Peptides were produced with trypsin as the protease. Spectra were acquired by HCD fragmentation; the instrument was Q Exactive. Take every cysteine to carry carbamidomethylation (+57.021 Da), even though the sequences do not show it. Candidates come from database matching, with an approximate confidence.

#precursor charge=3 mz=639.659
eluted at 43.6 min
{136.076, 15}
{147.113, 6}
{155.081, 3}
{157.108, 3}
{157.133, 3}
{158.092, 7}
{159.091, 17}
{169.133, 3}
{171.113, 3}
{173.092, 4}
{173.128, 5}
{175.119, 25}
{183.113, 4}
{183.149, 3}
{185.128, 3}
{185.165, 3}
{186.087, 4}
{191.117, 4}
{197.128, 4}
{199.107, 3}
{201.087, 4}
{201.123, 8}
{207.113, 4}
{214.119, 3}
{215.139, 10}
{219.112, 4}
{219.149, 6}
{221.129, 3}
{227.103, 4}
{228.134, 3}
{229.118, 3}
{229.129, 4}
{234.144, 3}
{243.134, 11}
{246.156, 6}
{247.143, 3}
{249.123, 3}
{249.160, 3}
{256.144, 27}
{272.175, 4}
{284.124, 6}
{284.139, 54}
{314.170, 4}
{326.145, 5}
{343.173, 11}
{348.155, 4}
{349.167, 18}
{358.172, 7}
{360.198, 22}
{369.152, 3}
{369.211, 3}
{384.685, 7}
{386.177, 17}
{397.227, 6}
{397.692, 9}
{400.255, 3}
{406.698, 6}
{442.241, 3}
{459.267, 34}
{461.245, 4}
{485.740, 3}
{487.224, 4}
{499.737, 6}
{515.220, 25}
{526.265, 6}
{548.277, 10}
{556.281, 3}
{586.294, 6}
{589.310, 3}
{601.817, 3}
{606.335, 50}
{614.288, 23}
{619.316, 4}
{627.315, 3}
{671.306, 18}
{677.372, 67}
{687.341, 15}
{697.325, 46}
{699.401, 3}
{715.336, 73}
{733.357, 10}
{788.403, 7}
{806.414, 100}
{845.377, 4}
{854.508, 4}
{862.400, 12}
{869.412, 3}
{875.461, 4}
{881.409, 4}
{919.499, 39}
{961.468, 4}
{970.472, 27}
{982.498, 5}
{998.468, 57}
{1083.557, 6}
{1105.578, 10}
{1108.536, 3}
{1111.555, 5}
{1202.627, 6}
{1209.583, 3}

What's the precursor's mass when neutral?
1915.955 Da, obtained as 3 × (m/z − 1.00728).

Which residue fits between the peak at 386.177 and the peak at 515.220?
The residue mass of glutamate (E) is 129.043, which matches the gap of 129.043.

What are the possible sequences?
RNDEVTPWIEAFVNAR - confident, 99%

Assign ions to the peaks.
y1 at 175.119, y2 at 246.156, y3 at 360.198, y4 at 459.267, y5 at 606.335, y6 at 677.372, y7 at 806.414, y8 at 919.499, y9 at 1105.578, y10 at 1202.627, y10^2 at 601.817, b3 at 386.177, b4 at 515.220, b5 at 614.288, b6 at 715.336, b6^2 at 358.172, b7^2 at 406.698, b8 at 998.468, b8^2 at 499.737, b9 at 1111.555, b9^2 at 556.281, y1-H2O at 157.108, y1-NH3 at 158.092, y2-NH3 at 229.129, y3-NH3 at 343.173, y4-NH3 at 442.241, y5-NH3 at 589.310, y7-H2O at 788.403, b3-NH3 at 369.152, b6-H2O at 697.325, b6-H2O^2 at 349.167, b7-H2O^2 at 397.692, a4 at 487.224, a5 at 586.294, a6 at 687.341, a8 at 970.472, a9 at 1083.557, int. TP-CO at 171.113, int. EA-CO at 173.092, int. VT-CO at 173.128, int. VT-H2O at 183.113, int. NA at 186.087, int. AF-CO at 191.117, int. TP at 199.107, int. EA at 201.087, int. VT at 201.123, int. VN at 214.119, int. IE-CO at 215.139, int. AF at 219.112, int. FV-CO at 219.149, int. EV at 229.118, int. IE at 243.134, int. FV at 247.143, int. PW-CO at 256.144, int. PW at 284.139, int. IEA at 314.170, int. EAF at 348.155, int. PWIE at 526.265, imm W at 159.091

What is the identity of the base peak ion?
For m/z 806.414, the assignment is y7: the last 7 residues (EAFVNAR), charge 1+.

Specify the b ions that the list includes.
b3, b4, b5, b6, b7, b8 and b9.

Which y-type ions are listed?
y1, y2, y3, y4, y5, y6, y7, y8, y9 and y10.

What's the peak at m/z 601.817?
The peak at m/z 601.817 is assigned to y10^2, which represents the last 10 residues (PWIEAFVNAR), charge 2+.